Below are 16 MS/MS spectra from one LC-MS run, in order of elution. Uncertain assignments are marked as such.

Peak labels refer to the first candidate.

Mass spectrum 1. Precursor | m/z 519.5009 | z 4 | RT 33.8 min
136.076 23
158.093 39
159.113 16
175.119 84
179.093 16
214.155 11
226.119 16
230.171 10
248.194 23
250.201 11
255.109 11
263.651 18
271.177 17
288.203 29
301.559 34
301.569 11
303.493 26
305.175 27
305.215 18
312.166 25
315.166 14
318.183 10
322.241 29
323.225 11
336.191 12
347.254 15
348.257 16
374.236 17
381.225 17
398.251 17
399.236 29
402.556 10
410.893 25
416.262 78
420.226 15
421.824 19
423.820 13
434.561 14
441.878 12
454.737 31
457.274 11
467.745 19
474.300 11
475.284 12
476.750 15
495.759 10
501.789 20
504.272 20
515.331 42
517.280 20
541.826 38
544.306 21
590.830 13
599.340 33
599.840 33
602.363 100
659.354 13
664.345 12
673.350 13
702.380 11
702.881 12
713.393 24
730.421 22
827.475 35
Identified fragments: y1 at 175.12, y2 at 288.20, y3 at 416.26, y4 at 515.33, y5 at 602.36, y6 at 730.42, y7 at 827.48, y9++ at 541.83, y10++ at 599.34, y1-NH3 at 158.09, y2-NH3 at 271.18, y3-H2O at 398.25, y3-NH3 at 399.24, y6-NH3 at 713.39, y10-NH3++ at 590.83, y11-NH3++ at 659.35, y12-H3PO4++ at 702.38, b2-H3PO4 at 475.28, int PQ at 226.12, int QSV at 315.17, cleaved tag at 305.22, y10++ isotope at 599.84, y12-H3PO4++ isotope at 702.88
Ranking:
1. (tmtpro)-S(ph)TS(ph)HDRVPQSVQIR picked at isotope +1, probability 85%
2. (tmtpro)-ST(ph)S(ph)HDRVPQSVQIR picked at isotope +1, probability 10%
PTMs: a TMTpro tag on the N-terminus, phosphorylation on S1 and phosphorylation on S3 | Theoretical neutral mass: 2072.9730 Da

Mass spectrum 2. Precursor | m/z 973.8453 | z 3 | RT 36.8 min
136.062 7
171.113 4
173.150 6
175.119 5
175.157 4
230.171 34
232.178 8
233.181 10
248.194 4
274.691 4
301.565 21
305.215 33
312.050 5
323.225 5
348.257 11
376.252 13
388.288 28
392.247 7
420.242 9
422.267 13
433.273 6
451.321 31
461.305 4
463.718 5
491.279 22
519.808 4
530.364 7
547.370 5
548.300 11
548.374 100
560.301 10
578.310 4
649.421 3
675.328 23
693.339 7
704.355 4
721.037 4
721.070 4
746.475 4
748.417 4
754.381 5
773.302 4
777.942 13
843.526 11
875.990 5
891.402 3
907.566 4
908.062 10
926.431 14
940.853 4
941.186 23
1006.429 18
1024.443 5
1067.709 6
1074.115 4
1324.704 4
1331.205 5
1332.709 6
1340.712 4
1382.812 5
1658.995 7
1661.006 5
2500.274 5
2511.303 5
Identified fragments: y1 at 451.32, y2 at 548.37, y2++ at 274.69, y4 at 1067.71, y7 at 1382.81, y8++ at 908.06, b1 at 376.25, b2 at 491.28, b3 at 578.31, b4 at 693.34, y2-H2O at 530.36, b3-H2O at 560.30, b4-H2O at 675.33, b6-H3PO4 at 891.40, b7-H3PO4 at 1006.43, a1 at 348.26, precursor-H3PO4+++ at 940.85, int K(tmtpro)GEE at 748.42, cleaved tag at 305.22, precursor-H3PO4+++ isotope at 941.19
Ranking:
1. (tmtpro)-ADSDS(ph)EDK(tmtpro)GEESK(tmtpro)PK(tmtpro) picked at isotope +1, probability 90%
2. (tmtpro)-ADS(ph)DSEDK(tmtpro)GEESK(tmtpro)PK(tmtpro) picked at isotope +1, probability 10%
PTMs: a TMTpro tag on the N-terminus, phosphorylation on S5, a TMTpro tag on K8, a TMTpro tag on K13 and a TMTpro tag on K15 | Theoretical neutral mass: 2917.5064 Da

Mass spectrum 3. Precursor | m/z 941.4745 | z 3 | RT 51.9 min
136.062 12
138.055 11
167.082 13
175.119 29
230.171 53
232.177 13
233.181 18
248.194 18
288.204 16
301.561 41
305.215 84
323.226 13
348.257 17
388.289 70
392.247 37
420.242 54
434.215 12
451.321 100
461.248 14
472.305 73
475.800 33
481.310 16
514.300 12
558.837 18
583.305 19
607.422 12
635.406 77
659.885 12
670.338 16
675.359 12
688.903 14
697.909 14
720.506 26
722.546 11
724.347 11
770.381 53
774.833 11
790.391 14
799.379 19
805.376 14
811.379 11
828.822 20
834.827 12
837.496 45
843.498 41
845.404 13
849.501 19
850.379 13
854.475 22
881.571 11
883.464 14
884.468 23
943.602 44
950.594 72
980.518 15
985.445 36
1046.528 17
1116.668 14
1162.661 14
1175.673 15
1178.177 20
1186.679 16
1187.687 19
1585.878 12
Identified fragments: y1 at 451.32, y2 at 607.42, y3 at 720.51, b1 at 392.25, b3 at 881.57, y6-H3PO4 at 943.60, y6-H3PO4++ at 472.31, b4-H3PO4 at 950.59, b4-H3PO4++ at 475.80, b8-H3PO4++ at 659.89, cleaved tag at 305.22
Ranking:
1. (tmtpro)-SGK(tmtpro)S(ph)PSPSPTS(ph)PGS(ph)LRK(tmtpro), probability 75%

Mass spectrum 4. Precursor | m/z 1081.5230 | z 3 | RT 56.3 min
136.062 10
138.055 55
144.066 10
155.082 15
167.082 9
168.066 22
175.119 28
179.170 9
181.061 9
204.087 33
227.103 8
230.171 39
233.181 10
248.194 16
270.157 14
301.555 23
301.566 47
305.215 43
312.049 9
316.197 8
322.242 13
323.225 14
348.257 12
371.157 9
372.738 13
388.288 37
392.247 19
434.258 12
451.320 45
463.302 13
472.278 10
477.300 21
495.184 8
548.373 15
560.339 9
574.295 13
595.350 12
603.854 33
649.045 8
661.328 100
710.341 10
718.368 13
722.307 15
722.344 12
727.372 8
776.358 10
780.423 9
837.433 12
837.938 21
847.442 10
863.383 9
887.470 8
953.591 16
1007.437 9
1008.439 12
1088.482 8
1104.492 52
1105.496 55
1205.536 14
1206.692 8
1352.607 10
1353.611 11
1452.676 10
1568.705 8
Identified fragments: y1 at 175.12, y5 at 574.30, y6 at 661.33, y7 at 776.36, y8 at 863.38, y10 at 1007.44, y11 at 1104.49, y12 at 1205.54, y13 at 1352.61, b1 at 392.25, b3 at 953.59, b3++ at 477.30, b5-H3PO4++ at 560.34, b6-H3PO4 at 1206.69, b6-H3PO4++ at 603.85, int PGTD at 371.16, cleaved tag at 305.22, y10 isotope at 1008.44, y11 isotope at 1105.50, y13 isotope at 1353.61
Ranking:
1. (tmtpro)-SK(tmtpro)EPS(ph)SPGTDDVFTPGSSDSPSSQR picked at isotope +2, probability 60%
2. (tmtpro)-SK(tmtpro)EPSS(ph)PGTDDVFTPGSSDSPSSQR picked at isotope +2, probability 30%

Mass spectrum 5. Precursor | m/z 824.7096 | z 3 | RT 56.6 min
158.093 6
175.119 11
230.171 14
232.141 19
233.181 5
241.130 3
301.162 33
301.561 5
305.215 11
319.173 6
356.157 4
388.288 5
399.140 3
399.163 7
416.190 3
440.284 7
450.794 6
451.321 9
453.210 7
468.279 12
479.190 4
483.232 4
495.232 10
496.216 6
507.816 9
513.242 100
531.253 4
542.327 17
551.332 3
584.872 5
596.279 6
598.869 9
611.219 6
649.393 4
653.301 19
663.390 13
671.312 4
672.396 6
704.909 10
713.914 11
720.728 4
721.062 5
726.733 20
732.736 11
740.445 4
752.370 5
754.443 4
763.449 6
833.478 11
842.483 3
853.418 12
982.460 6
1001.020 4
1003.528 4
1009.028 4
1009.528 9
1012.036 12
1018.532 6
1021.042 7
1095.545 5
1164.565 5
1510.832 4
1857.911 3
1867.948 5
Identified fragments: y1 at 175.12, y2 at 232.14, y3 at 399.14, y5 at 611.22, b1 at 468.28, b2++ at 450.79, b3++ at 507.82, y1-NH3 at 158.09, y3-H3PO4 at 301.16, y4-H3PO4 at 416.19, y5-H3PO4 at 513.24, b4-H3PO4++ at 542.33, b5-H3PO4++ at 598.87, b6-H3PO4++ at 663.39, b7-H3PO4++ at 713.91, b8-H3PO4++ at 763.45, a1 at 440.28, cleaved tag at 305.22
Ranking:
1. (tmtpro)-YK(tmtpro)NS(ph)LETVGT(ph)PDS(ph)GR, probability 85%
2. (tmtpro)-YK(tmtpro)NS(ph)LET(ph)VGTPDS(ph)GR, probability 5%
PTMs: a TMTpro tag on the N-terminus, a TMTpro tag on K2, phosphorylation on S4, phosphorylation on T10 and phosphorylation on S13 | Theoretical neutral mass: 2471.1033 Da

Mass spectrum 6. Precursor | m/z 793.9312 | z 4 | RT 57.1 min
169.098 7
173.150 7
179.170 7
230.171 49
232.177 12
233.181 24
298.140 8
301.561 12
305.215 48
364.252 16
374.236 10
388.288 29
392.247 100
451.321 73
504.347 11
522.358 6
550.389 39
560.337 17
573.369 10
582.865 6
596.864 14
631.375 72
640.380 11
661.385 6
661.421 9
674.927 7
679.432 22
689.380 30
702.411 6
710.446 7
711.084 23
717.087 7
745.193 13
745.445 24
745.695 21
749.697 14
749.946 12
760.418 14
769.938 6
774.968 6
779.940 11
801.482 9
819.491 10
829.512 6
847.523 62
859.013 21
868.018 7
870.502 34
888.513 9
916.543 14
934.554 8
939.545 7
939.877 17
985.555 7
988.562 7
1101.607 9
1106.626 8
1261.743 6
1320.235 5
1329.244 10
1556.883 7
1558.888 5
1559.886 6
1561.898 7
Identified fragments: y1 at 451.32, y2 at 550.39, b1 at 392.25, b3 at 560.34, b4 at 689.38, b5 at 760.42, b6++ at 596.86, b7-H3PO4 at 1261.74, b7-H3PO4++ at 631.38, b10-H3PO4 at 1558.89, b10-H3PO4++ at 779.94, a1 at 364.25, a4 at 661.39, int PAE at 298.14, int PAEAK(tmtpro) at 801.48, cleaved tag at 305.22, b10-H3PO4 isotope at 1559.89
Ranking:
1. (tmtpro)-SPAEAK(tmtpro)S(ph)PAEPK(tmtpro)S(ph)PATVK(tmtpro) picked at isotope +1, probability 65%
2. (tmtpro)-SPAEAK(tmtpro)S(ph)PAEPK(tmtpro)SPAT(ph)VK(tmtpro) picked at isotope +1, probability 10%

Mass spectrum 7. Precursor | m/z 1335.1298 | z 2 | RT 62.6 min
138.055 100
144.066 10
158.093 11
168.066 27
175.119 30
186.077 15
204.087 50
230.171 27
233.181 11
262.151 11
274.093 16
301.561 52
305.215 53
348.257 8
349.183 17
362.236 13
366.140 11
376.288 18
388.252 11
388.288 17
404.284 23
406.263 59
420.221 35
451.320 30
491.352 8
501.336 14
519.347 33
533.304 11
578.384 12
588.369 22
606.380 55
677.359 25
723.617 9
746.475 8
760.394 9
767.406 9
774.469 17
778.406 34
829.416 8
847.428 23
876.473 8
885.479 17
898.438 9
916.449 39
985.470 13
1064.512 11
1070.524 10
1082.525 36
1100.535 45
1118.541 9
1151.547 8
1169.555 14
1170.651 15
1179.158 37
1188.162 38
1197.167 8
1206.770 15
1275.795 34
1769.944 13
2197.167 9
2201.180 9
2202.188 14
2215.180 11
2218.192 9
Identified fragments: y1 at 175.12, y2 at 262.15, y3 at 349.18, y4 at 420.22, y5 at 533.30, y7 at 677.36, y8 at 778.41, b1 at 406.26, b2 at 519.35, b3 at 606.38, b5 at 774.47, b6 at 1206.77, y1-NH3 at 158.09, y8-H2O at 760.39, y9-H3PO4 at 847.43, b2-H2O at 501.34, b3-H2O at 588.37, b7-H3PO4 at 1275.80, a2 at 491.35, a3 at 578.38, a5 at 746.48, cleaved tag at 305.22
Ranking:
1. (tmtpro)-TLSPAK(tmtpro)S(ph)PSS(ph)S(ph)TGSIASSR, probability 45%
2. (tmtpro)-TLSPAK(tmtpro)S(ph)PS(ph)SS(ph)TGSIASSR, probability 25%
3. (tmtpro)-TLSPAK(tmtpro)S(ph)PSS(ph)ST(ph)GSIASSR, probability 10%
4. (tmtpro)-TLSPAK(tmtpro)S(ph)PS(ph)SST(ph)GSIASSR, probability 5%

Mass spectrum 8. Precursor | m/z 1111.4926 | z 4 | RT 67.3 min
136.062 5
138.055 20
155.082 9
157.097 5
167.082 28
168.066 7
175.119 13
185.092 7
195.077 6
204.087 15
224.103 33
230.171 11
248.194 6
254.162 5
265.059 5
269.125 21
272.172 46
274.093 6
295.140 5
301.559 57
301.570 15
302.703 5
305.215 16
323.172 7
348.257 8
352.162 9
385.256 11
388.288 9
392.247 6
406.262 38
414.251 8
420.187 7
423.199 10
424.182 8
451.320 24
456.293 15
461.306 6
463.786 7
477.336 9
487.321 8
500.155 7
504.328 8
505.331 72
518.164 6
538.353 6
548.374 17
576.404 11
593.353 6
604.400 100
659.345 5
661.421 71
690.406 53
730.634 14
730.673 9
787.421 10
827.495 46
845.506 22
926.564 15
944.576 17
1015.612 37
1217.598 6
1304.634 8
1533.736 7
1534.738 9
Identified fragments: y1 at 175.12, y2 at 272.17, y3 at 385.26, y4 at 456.29, y5 at 593.35, y6 at 690.41, b1 at 406.26, b2 at 505.33, b3 at 604.40, b4 at 661.42, b6 at 845.51, b7 at 944.58, b8 at 1015.61, y2-H2O at 254.16, y7-NH3 at 787.42, y11-CH4SO at 1217.60, y12-CH4SO at 1304.63, y15-CH4SO at 1533.74, b2-H2O at 487.32, b6-H2O at 827.50, b7-H2O at 926.56, a2 at 477.34, a3 at 576.40, int GP at 155.08, int VG at 157.10, int PS-H2O at 167.08, int PS at 185.09, int PS(ph) at 265.06, int PGN at 269.13, cleaved tag at 305.22, y15-CH4SO isotope at 1534.74
Ranking:
1. (tmtpro)-TVVGPSVAPGNT(ph)APS(ph)PSS(ph)PTSPTPDGTASSEM(ox)NNPHAIPR, probability 10%
2. (tmtpro)-TVVGPSVAPGNT(ph)APS(ph)PSSPTS(ph)PTPDGTASSEM(ox)NNPHAIPR, probability 10%
3. (tmtpro)-TVVGPSVAPGNTAPS(ph)PS(ph)S(ph)PTSPTPDGTASSEM(ox)NNPHAIPR, probability 10%
4. (tmtpro)-TVVGPSVAPGNTAPS(ph)PS(ph)SPTS(ph)PTPDGTASSEM(ox)NNPHAIPR, probability 10%

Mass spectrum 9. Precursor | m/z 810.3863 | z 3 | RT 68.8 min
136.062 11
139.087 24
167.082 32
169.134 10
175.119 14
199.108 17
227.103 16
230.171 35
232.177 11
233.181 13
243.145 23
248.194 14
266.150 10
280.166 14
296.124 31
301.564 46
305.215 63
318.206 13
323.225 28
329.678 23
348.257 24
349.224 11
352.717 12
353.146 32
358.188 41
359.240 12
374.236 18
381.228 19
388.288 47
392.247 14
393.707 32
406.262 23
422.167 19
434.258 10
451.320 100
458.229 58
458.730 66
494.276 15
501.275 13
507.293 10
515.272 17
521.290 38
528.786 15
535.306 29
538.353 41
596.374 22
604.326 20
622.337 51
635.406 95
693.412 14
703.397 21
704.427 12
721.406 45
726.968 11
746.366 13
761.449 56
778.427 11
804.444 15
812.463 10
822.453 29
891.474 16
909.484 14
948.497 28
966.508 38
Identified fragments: -
Ranking: no peptide assigned

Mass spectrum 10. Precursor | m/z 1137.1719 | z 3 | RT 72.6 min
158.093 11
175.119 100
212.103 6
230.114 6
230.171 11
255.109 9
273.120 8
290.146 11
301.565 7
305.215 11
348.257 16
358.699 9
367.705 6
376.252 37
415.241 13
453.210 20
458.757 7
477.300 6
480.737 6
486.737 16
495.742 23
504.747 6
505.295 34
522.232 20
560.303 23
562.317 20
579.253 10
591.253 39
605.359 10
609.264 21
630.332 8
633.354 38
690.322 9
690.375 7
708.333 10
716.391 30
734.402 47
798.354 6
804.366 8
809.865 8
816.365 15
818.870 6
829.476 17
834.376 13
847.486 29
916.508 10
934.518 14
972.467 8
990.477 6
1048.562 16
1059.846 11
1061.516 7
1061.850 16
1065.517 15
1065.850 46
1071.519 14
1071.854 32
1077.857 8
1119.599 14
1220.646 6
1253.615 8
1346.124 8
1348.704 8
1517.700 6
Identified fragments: y1 at 175.12, y2 at 290.15, y3 at 453.21, b1 at 376.25, b2 at 505.30, b3 at 562.32, b4 at 633.35, b5 at 734.40, b6 at 847.49, b7 at 934.52, b8 at 1048.56, b9 at 1119.60, b10 at 1220.65, b12 at 1348.70, y1-NH3 at 158.09, y2-NH3 at 273.12, y4-H3PO4 at 522.23, y5-H3PO4 at 609.26, y6-H3PO4 at 708.33, y9-H3PO4++ at 504.75, y13-H3PO4++ at 690.32, b5-H2O at 716.39, b6-H2O at 829.48, b7-H2O at 916.51, a1 at 348.26, a2 at 477.30, a4 at 605.36, int GAT-H2O at 212.10, int GAT at 230.11, cleaved tag at 305.22
Ranking:
1. (tmtpro)-AEGATLSNATGAVESTS(ph)QAGDRGSVSS(ph)YDR picked at isotope +1, probability 45%
2. (tmtpro)-AEGATLSNATGAVES(ph)TSQAGDRGSVSS(ph)YDR picked at isotope +1, probability 30%
3. (tmtpro)-AEGATLSNATGAVEST(ph)SQAGDRGSVSS(ph)YDR picked at isotope +1, probability 15%

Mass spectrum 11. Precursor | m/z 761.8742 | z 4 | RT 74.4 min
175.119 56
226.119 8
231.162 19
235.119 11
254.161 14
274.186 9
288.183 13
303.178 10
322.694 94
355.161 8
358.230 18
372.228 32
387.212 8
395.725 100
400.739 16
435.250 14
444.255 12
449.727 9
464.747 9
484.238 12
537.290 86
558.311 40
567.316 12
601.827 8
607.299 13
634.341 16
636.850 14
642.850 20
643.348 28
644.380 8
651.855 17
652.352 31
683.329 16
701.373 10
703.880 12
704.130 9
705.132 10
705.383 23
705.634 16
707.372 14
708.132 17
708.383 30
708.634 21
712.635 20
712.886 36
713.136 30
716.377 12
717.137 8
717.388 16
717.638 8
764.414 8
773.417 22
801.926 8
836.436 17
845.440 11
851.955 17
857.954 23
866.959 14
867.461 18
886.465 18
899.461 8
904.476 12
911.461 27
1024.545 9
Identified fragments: y1 at 175.12, y2 at 303.18, y4 at 537.29, y6++ at 395.73, b1++ at 231.16, b2++ at 288.18, b5++ at 449.73, b8++ at 607.30, y6-NH3 at 773.42, y6-NH3++ at 387.21, y12-H3PO4++ at 651.86, y13-H3PO4++ at 716.38, y16-H3PO4++ at 866.96, b3-H3PO4 at 644.38, b3-H3PO4++ at 322.69, b4-H3PO4++ at 372.23, b5-H3PO4++ at 400.74, b6-H3PO4++ at 444.26, b6-H2O++ at 484.24, b8-H3PO4++ at 558.31, b9-H3PO4++ at 601.83, b10-H3PO4++ at 652.35, b13-H3PO4++ at 801.93, b14-H3PO4++ at 845.44, int PH at 235.12, int PR at 254.16, y16-H3PO4++ isotope at 867.46
Ranking:
1. (tmtpro)-RNS(ph)VGSLDSTIEGSVISS(ph)PRPHQR picked at isotope +1, probability 90%
2. (tmtpro)-RNS(ph)VGSLDSTIEGSVIS(ph)SPRPHQR picked at isotope +1, probability 5%
PTMs: a TMTpro tag on the N-terminus, phosphorylation on S3 and phosphorylation on S18 | Theoretical neutral mass: 3042.4610 Da

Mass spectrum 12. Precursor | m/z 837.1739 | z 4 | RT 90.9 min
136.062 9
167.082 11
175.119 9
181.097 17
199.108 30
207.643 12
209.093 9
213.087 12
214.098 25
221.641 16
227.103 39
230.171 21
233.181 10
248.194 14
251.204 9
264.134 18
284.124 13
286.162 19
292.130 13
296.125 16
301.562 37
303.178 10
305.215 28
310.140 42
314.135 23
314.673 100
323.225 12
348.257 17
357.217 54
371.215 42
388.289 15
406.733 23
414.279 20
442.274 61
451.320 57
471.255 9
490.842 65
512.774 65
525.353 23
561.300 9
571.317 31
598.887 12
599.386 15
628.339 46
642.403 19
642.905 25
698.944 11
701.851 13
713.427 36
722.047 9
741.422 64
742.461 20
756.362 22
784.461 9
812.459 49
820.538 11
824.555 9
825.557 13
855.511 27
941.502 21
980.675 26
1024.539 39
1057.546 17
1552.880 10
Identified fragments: y1 at 451.32, y3 at 980.68, y3++ at 490.84, b1 at 442.27, b1++ at 221.64, b2 at 571.32, b2++ at 286.16, b3 at 628.34, b3++ at 314.67, b4 at 741.42, b4++ at 371.22, b5 at 812.46, b5++ at 406.73, b6 at 941.50, b6++ at 471.26, y4-H3PO4++ at 525.35, y5-H3PO4++ at 598.89, y6-H3PO4++ at 642.40, y7-H3PO4++ at 698.94, y8-H3PO4++ at 742.46, y10-H3PO4++ at 855.51, b7-H3PO4 at 1024.54, b7-H3PO4++ at 512.77, b8-H3PO4++ at 561.30, a1 at 414.28, a4 at 713.43, a5 at 784.46, int PE-CO at 199.11, int PE-H2O at 209.09, int PE at 227.10, int SPE-H2O at 296.13, int SPE at 314.14, cleaved tag at 305.22, y5-H3PO4++ isotope at 599.39, y6-H3PO4++ isotope at 642.91
Ranking:
1. (tmtpro)-HEGLAET(ph)PETSPESLSFS(ph)PK(tmtpro)K(tmtpro) picked at isotope +2, probability 95%
PTMs: a TMTpro tag on the N-terminus, phosphorylation on T7, phosphorylation on S18, a TMTpro tag on K20 and a TMTpro tag on K21 | Theoretical neutral mass: 3342.6608 Da

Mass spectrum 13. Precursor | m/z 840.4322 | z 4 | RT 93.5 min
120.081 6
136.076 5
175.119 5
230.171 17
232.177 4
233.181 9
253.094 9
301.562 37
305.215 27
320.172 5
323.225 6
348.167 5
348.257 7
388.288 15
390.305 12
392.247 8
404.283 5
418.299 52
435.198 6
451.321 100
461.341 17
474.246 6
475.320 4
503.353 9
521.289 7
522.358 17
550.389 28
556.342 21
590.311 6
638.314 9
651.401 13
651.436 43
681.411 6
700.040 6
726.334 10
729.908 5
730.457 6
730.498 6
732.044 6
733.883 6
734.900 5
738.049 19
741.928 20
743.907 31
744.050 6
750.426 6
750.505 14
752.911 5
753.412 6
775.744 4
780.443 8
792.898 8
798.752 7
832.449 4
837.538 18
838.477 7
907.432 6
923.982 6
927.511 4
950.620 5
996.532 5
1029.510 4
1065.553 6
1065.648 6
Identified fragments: y1 at 451.32, y2 at 550.39, y3 at 651.44, y4 at 750.51, y5 at 837.54, y6 at 950.62, y7 at 1065.65, b1 at 392.25, b2 at 521.29, b8++ at 792.90, y13-H3PO4++ at 838.48, b3-H3PO4 at 590.31, b6-H3PO4 at 907.43, b8-H3PO4++ at 743.91, b13-H3PO4++ at 1029.51, imm. F at 120.08, cleaved tag at 305.22
Ranking:
1. (tmtpro)-SES(ph)TSEFK(tmtpro)PGHS(ph)LHDLSVTVK(tmtpro) picked at isotope +1, probability 65%
2. (tmtpro)-SESTS(ph)EFK(tmtpro)PGHS(ph)LHDLSVTVK(tmtpro) picked at isotope +1, probability 15%
3. (tmtpro)-SEST(ph)SEFK(tmtpro)PGHS(ph)LHDLSVTVK(tmtpro) picked at isotope +1, probability 15%

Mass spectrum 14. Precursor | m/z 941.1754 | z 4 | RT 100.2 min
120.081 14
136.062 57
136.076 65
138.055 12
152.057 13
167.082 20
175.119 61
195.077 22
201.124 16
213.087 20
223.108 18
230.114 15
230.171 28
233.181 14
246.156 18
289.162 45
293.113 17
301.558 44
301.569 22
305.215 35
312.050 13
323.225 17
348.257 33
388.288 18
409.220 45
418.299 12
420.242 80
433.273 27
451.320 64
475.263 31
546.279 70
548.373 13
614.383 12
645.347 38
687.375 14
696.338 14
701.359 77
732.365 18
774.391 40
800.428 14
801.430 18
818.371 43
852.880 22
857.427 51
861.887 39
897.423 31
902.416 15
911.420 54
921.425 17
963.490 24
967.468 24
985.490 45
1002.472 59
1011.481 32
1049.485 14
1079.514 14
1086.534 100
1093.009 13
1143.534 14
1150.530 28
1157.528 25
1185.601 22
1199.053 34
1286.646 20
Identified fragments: y1 at 175.12, y2 at 246.16, y3 at 409.22, y4 at 546.28, y5 at 645.35, y6 at 774.39, y7 at 921.43, y8 at 1049.49, y9 at 1150.53, b1 at 420.24, y7-CH4SO at 857.43, y8-CH4SO at 985.49, y9-CH4SO at 1086.53, y10-CH4SO at 1185.60, y11-CH4SO at 1286.65, b4-H3PO4 at 732.37, b11-H3PO4++ at 696.34, b13-H3PO4++ at 818.37, b14-H3PO4++ at 861.89, b15-H3PO4++ at 911.42, b17-H3PO4++ at 1011.48, b18-H3PO4++ at 1093.01, b19-H3PO4++ at 1157.53, imm. Y at 136.08, cleaved tag at 305.22
Ranking:
1. (tmtpro)-DWGS(ph)SSGSQGREDSVLSYETVTQM(ox)EVHYAR, probability 60%
2. (tmtpro)-DWGSS(ph)SGSQGREDSVLSYETVTQM(ox)EVHYAR, probability 20%
3. (tmtpro)-DWGSSS(ph)GSQGREDSVLSYETVTQM(ox)EVHYAR, probability 10%

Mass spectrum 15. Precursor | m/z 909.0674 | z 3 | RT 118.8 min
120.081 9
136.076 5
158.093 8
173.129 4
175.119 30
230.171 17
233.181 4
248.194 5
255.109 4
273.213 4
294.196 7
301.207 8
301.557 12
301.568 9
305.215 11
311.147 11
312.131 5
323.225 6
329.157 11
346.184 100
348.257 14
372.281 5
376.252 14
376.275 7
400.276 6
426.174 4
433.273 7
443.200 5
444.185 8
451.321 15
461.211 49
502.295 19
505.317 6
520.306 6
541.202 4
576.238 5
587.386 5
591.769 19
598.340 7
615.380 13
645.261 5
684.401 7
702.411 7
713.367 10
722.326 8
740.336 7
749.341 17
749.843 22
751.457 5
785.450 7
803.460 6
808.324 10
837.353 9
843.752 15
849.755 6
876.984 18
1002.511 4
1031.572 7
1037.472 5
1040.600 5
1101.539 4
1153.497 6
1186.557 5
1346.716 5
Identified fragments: y1 at 175.12, y3 at 346.18, y4 at 461.21, y5 at 576.24, b1 at 376.25, b2 at 433.27, y1-NH3 at 158.09, y3-NH3 at 329.16, y4-H2O at 443.20, y4-NH3 at 444.19, y6-H3PO4 at 645.26, y7-H3PO4 at 808.32, y10-H3PO4++ at 591.77, y13-H3PO4++ at 749.34, b3-H3PO4 at 502.30, b4-H3PO4 at 615.38, b5-H3PO4 at 702.41, b6-H3PO4 at 803.46, b8-H3PO4 at 1031.57, b11-H3PO4 at 1346.72, a1 at 348.26, imm. F at 120.08, imm. Y at 136.08, cleaved tag at 305.22, y13-H3PO4++ isotope at 749.84
Ranking:
1. (tmtpro)-AGS(ph)ISTLDSLDFARYS(ph)DDGNR picked at isotope +1, probability 45%
2. (tmtpro)-AGSIS(ph)TLDSLDFARYS(ph)DDGNR picked at isotope +1, probability 40%
3. (tmtpro)-AGSIST(ph)LDSLDFARYS(ph)DDGNR picked at isotope +1, probability 15%

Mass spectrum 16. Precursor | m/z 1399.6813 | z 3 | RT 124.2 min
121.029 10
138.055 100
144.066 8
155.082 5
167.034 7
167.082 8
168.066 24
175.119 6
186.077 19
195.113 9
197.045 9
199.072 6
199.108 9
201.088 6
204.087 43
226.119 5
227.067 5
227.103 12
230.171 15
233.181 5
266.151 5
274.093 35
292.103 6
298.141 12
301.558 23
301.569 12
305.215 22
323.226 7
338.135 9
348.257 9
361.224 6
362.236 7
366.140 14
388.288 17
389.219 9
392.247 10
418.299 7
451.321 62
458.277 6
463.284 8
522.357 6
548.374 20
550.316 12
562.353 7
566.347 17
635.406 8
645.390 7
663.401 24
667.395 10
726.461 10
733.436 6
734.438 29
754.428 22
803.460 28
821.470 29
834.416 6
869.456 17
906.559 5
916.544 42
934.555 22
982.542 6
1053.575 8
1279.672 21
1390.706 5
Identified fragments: y1 at 451.32, y2 at 566.35, y3 at 667.40, y4 at 754.43, y5 at 869.46, y6 at 982.54, y7 at 1053.58, y9 at 1279.67, b1 at 362.24, b2 at 463.28, b3 at 550.32, b4 at 663.40, b5 at 734.44, b6 at 821.47, b7 at 934.56, y10-NH3 at 1390.71, b4-H2O at 645.39, b6-H2O at 803.46, b7-H2O at 916.54, a4 at 635.41, a7 at 906.56, int PEA at 298.14, cleaved tag at 305.22
Ranking:
1. (tmtpro)-GTSLASLPS(ph)EESQLSTEAEDVTTAQPEALDSTDK(tmtpro) picked at isotope +1, probability 30%
2. (tmtpro)-GTSLASLPSEES(ph)QLSTEAEDVTTAQPEALDSTDK(tmtpro) picked at isotope +1, probability 20%
3. (tmtpro)-GTSLASLPSEESQLS(ph)TEAEDVTTAQPEALDSTDK(tmtpro) picked at isotope +1, probability 15%
4. (tmtpro)-GTSLASLPSEESQLSTEAEDVT(ph)TAQPEALDSTDK(tmtpro) picked at isotope +1, probability 10%

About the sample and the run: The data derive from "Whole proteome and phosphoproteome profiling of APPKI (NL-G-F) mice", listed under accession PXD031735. The biological material was derived from Mus musculus. Protease used: trypsin. Run on Q Exactive HF, fragmented with HCD.